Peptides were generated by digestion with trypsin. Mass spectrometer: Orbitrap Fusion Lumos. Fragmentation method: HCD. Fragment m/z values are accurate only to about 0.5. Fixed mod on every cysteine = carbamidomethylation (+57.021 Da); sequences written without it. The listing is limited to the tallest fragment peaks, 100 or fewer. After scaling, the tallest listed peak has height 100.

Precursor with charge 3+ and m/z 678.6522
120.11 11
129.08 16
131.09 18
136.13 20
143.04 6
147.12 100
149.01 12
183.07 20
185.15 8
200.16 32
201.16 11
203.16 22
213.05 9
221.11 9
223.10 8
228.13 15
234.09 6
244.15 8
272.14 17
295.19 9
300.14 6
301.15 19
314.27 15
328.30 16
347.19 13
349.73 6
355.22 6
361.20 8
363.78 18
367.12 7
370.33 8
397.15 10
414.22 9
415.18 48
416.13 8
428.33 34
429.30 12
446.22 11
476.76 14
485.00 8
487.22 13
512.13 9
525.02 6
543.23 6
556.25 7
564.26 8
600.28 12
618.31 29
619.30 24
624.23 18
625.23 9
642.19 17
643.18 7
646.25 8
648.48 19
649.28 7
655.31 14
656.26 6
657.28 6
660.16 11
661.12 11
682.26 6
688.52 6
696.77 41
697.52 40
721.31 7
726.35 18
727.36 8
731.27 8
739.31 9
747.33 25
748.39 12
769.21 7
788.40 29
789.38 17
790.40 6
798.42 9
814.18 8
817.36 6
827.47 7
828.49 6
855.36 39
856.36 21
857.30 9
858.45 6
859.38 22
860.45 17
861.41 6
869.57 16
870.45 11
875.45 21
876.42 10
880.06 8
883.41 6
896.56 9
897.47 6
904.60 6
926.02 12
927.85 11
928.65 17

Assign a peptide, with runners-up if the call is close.
QVPDSDPPCYQFLWGPK 0.99

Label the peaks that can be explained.
120.11 is Imm-F, 129.08 is y1-18, 136.13 is Imm-Y, 147.12 is y1, 200.16 is a2, 228.13 is b2, 244.15 is y2, 301.15 is y3, 487.22 is y4, 600.28 is y5, 624.23 is b6-18, 625.23 is b6-18 isotope, 642.19 is b6, 643.18 is b6 isotope, 648.48 is y10^2+, 696.77 is y11^2+, 721.31 is b7-18, 739.31 is b7, 747.33 is y6, 748.39 is y6 isotope, 855.36 is y14^2+, 875.45 is y7, 876.42 is y7 isotope

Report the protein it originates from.
MCG1035416 (mCG_1035416, A0ABJ3HKR0), residues 257 to 273.

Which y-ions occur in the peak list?
y1, y2, y3, y4, y5, y6, y7, y10, y11 and y14.

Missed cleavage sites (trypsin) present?
No missed cleavages.

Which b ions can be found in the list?
b2, b6 and b7.